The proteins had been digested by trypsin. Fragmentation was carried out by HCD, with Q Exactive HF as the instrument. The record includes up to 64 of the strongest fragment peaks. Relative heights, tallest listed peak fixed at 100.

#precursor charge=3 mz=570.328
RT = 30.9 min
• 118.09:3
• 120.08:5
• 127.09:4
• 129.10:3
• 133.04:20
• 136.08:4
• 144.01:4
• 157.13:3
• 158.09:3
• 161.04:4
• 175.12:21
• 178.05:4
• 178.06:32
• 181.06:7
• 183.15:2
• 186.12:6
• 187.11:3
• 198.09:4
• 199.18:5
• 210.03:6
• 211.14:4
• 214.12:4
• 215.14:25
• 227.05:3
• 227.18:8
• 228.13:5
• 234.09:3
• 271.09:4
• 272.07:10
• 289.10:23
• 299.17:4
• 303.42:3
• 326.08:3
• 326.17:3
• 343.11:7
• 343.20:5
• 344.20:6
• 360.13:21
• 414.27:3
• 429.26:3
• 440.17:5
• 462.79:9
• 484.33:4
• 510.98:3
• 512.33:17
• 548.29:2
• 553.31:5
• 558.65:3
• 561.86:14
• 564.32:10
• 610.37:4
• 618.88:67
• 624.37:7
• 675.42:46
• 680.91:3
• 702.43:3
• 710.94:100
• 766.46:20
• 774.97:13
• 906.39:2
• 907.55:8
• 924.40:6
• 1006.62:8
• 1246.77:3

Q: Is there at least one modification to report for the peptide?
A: Yes. To be listed: carbamidomethylation on C1.

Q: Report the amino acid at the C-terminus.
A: Residue: arginine (R).

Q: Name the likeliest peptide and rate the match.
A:
  C(+57.02)QAINVVGRPNIIVR 99%

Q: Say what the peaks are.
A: a1 133.04, y1-NH3 158.09, y1 175.12, int(NV-CO) 186.12, int(II-CO) 199.18, int(NV) 214.12, int(II) 227.18, int(IN) 228.13, b2-H2O 271.09, b2-NH3 272.07, b2 289.10, int(AIN) 299.17, b3-NH3 343.11, b3 360.13, y8++ 462.79, y9++ 512.33, b10++ 548.29, y10++ 561.86, p-H2O+++ 564.32, y11-NH3++ 610.37, y11++ 618.88, y12++ 675.42, y13-NH3++ 702.43, y13++ 710.94, y14-NH3++ 766.46, y14++ 774.97, y8-NH3 907.55, y9-NH3 1006.62

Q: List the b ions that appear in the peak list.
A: b2, b3 and b10.

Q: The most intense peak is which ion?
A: The peak at m/z 710.94 is the ion y13++, which here means the last 13 residues (AINVVGRPNIIVR), charge 2+.

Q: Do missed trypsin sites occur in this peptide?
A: Zero.

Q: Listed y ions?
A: y1, y8, y9, y10, y11, y12, y13 and y14.